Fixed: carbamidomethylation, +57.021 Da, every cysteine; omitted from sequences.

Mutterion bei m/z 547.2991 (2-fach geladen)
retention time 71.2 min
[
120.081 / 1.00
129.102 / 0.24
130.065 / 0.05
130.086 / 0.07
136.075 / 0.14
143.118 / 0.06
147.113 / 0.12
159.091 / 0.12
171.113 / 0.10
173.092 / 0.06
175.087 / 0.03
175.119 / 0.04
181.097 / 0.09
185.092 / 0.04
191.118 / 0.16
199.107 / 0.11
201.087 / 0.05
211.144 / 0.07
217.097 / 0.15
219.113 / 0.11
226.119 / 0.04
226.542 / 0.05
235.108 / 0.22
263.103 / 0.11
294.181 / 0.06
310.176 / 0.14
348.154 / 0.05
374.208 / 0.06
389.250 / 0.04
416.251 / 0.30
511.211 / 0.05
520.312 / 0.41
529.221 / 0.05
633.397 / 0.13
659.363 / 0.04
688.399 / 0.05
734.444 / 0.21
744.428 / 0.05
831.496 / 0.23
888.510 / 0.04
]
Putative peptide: FDPTLPLYK [very high]
Modified residues: none; Molecular formula: C54H80N10O14; Monoisotopic mass: 1092.5855 Da; Bonds covered: 6 of 8; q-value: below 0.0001; Measured neutral mass: 1092.584 Da; Order taken from the database: F1-D2, P6-L7
Annotation:
- 120.081: immonium F
- 520.312: y4
- 416.251: y7^2+
- 129.102: y1-H2O
- 831.496: y7
- 235.108: a2
- 734.444: y6
- 136.075: immonium Y
- 310.176: y2
- 633.397: y5
- 147.113: y1
- 199.107: int(PT)
- 263.103: b2
- 171.113: int(PT-CO)
- 181.097: int(PT-H2O)
- 211.144: int(LP)
- 130.086: y1-NH3
- 374.208: int(PLY)

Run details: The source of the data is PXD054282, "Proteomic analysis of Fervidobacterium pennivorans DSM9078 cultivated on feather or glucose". Species sampled: Fervidobacterium pennivorans DSM 9078. The sample: strain: DSM 9078; genome: CP003260. Enzyme used for proteolysis: trypsin. Measured on Orbitrap Exploris 480.